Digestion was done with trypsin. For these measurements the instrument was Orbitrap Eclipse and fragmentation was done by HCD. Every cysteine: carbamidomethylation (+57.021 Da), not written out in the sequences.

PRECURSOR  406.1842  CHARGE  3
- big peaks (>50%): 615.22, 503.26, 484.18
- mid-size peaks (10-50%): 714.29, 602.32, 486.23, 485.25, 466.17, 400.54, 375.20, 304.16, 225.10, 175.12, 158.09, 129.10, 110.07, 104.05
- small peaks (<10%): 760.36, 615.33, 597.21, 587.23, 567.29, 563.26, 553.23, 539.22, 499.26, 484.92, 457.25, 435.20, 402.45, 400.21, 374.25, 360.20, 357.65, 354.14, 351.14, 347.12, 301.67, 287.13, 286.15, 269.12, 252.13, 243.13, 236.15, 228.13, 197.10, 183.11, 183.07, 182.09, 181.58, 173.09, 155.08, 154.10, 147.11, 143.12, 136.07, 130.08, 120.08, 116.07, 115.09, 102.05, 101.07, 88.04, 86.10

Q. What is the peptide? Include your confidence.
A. HSGSDMVQAER - confident

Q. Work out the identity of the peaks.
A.
mz,ion
503.26,y_4
615.22,b_6
484.18,b_5
110.07,Imm-H
375.20,y_3
175.12,y_1
225.10,b_2
486.23,y_4-NH3
602.32,y_5
466.17,b_5-H2O
104.05,Imm-M
485.25,y_4-H2O
158.09,y_1-NH3
714.29,b_7
304.16,y_2
597.21,b_6-H2O
243.13,y_4-H2O²⁺
252.13,y_4²⁺
102.05,Imm-E
301.67,y_5²⁺
357.65,b_7²⁺
101.07,Imm-Q
351.14,b_4-H2O
228.13,VQ internal
197.10,a_2
286.15,y_2-H2O
88.04,Imm-D
287.13,y_2-NH3
347.12,SGSD internal

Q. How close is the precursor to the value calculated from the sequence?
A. Referenced to the computed m/z of 406.1840, the error is +0.4 ppm.

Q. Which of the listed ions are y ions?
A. y1, y2, y3, y4 and y5.

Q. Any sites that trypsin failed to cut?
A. None were missed.